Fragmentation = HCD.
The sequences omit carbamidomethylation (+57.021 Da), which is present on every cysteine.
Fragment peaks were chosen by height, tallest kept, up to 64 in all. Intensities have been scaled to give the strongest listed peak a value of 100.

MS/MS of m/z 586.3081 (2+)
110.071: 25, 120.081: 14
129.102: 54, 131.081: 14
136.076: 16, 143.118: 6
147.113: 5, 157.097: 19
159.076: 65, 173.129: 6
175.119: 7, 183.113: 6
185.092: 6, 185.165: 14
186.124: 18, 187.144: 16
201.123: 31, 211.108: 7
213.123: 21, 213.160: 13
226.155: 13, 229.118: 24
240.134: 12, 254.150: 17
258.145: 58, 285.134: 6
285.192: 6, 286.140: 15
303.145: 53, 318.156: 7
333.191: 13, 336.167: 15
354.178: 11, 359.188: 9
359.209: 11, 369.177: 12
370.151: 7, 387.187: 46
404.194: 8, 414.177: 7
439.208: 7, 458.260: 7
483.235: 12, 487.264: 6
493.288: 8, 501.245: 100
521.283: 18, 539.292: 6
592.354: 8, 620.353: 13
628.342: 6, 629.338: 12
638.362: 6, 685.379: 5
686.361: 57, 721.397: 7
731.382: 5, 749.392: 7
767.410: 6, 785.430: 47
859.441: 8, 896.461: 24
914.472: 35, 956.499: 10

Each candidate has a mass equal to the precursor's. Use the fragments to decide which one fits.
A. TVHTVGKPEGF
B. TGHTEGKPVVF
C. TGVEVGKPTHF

C - TGVEVGKPTHF. The counts of b and y ions that match are 1 for A, 1 for B and 10 for C.

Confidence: near certain, 99%
Fragment annotation: immonium H = 110.071, immonium F = 120.081, internal GV-CO = 129.102, a2 = 131.081, internal GV = 157.097, b2 = 159.076, internal GK = 186.124, internal VE-CO = 201.123, internal VE-H2O = 211.108, internal KP = 226.155, internal VE = 229.118, b3-H2O = 240.134, b3 = 258.145, y2-H2O = 285.134, internal VGK = 285.192, internal GVE = 286.140, y2 = 303.145, internal PTH-H2O = 318.156, internal PTH = 336.167, b4-H2O = 369.177, b4 = 387.187, y3 = 404.194, y4-H2O = 483.235, y4 = 501.245, y5 = 629.338, y6 = 686.361, y7 = 785.430, y8-H2O = 896.461, y8 = 914.472